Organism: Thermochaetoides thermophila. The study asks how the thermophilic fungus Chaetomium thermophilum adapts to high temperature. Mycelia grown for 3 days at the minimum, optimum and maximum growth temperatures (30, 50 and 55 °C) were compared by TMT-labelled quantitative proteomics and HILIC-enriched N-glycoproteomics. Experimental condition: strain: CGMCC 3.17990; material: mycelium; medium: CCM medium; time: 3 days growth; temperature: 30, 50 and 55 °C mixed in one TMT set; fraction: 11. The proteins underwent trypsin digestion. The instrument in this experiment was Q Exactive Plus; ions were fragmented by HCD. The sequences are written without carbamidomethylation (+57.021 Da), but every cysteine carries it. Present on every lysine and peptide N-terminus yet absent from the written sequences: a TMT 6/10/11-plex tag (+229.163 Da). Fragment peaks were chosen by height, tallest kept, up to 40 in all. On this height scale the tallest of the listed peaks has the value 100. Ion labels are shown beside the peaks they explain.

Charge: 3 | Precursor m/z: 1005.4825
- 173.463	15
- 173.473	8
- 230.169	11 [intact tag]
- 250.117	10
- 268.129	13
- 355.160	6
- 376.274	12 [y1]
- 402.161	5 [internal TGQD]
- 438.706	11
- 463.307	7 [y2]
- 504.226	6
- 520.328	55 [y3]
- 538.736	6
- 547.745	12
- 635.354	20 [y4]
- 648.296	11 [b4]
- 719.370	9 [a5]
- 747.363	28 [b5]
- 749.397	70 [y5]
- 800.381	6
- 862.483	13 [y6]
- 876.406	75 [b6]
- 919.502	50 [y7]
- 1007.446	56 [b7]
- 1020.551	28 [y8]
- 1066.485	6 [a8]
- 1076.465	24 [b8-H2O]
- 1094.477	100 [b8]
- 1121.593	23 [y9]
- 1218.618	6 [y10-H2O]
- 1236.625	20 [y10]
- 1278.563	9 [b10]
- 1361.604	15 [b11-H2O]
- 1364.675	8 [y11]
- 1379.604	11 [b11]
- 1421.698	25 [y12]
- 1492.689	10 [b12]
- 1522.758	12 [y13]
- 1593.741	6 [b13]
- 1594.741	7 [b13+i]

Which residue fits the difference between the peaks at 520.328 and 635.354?
Spacing 115.026 -> aspartate (D), residue mass 115.027.

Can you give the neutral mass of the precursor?
Neutral mass: 3013.426 Da; formula: (m/z − 1.00728) × 3.

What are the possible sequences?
{"NSCGVEMSPSTLTGQDTTGINDGSK": "secure, 99%"}

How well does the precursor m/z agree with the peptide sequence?
The calculated m/z comes out at 1005.4864, for an error of -3.9 ppm.